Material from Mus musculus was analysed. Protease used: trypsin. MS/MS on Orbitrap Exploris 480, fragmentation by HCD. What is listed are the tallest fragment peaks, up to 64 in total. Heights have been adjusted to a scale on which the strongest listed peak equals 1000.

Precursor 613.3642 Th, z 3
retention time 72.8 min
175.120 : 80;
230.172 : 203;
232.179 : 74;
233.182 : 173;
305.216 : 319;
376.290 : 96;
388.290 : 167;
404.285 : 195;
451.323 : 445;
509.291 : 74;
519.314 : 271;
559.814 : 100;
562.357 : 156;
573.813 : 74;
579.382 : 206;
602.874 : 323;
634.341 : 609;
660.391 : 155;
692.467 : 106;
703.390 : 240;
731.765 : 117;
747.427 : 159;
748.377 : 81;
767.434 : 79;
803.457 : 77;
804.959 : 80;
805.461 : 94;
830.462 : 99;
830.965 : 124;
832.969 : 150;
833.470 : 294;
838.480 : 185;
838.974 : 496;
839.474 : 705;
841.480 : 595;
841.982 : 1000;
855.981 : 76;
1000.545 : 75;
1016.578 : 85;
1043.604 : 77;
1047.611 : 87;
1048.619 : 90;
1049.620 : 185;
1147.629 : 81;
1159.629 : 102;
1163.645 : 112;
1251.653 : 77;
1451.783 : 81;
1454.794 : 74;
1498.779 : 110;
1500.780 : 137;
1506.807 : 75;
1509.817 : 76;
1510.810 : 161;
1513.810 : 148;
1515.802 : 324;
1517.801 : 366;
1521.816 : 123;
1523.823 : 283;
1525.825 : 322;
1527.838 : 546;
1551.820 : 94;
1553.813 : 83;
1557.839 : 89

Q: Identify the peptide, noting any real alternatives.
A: [TMTpro]-VDDLNREIQK[TMTpro]
Probability: 99%

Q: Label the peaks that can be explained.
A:
| m/z | ion |
|---|---|
| 305.216 | whole tag |
| 376.290 | a1 |
| 404.285 | b1 |
| 451.323 | y1 |
| 509.291 | b6++ |
| 519.314 | b2 |
| 562.357 | y2-NH3 |
| 573.813 | b7++ |
| 579.382 | y2 |
| 602.874 | y7++ |
| 634.341 | b3 |
| 660.391 | y8++ |
| 692.467 | y3 |
| 747.427 | b4 |
| 1000.545 | b6-NH3 |

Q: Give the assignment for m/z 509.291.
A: m/z 509.291 corresponds to b6++, i.e. the first 6 residues (VDDLNR), charge 2+.

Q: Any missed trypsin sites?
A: Yes, 1; the enzyme did not cut after R6.

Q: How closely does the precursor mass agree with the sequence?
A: We calculate m/z 613.3591, so the error is +8.3 ppm.